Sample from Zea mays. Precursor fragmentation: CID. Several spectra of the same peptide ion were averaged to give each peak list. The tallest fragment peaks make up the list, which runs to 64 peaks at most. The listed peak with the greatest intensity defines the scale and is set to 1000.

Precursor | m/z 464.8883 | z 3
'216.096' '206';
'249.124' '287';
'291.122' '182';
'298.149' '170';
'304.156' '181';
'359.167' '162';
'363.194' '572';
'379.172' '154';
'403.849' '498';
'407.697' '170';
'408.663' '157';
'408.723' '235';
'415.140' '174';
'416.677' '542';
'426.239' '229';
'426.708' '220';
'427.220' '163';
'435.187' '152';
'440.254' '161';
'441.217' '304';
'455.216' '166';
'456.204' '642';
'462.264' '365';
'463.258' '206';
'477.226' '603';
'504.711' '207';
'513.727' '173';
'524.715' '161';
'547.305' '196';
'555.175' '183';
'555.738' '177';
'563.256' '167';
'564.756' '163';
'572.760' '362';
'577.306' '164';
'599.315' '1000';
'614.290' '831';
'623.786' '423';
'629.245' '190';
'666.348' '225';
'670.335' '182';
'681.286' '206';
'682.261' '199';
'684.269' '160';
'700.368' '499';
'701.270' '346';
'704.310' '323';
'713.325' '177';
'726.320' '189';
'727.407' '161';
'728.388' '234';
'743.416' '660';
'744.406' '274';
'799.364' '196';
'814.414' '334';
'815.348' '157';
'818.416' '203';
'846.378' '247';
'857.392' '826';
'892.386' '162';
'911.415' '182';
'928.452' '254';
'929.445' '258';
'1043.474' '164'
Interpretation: FTTDNNTHVSTR (confident, 99%)
Modified residues: none | Explained intensity: 34% | Stretches of unproven order: F1-T2, S10-R12
Labelled peaks: 599.315 is y5, 614.290 is y11-H2O²⁺, 456.204 is y8-NH3²⁺, 363.194 is y3, 700.368 is y6, 462.264 is y4, 572.760 is y10²⁺, 814.414 is y7, 249.124 is b2, 929.445 is y8 isotope, 928.452 is y8, 911.415 is y8-NH3, 513.727 is y9-NH3²⁺, 407.697 is y7²⁺, 1043.474 is y9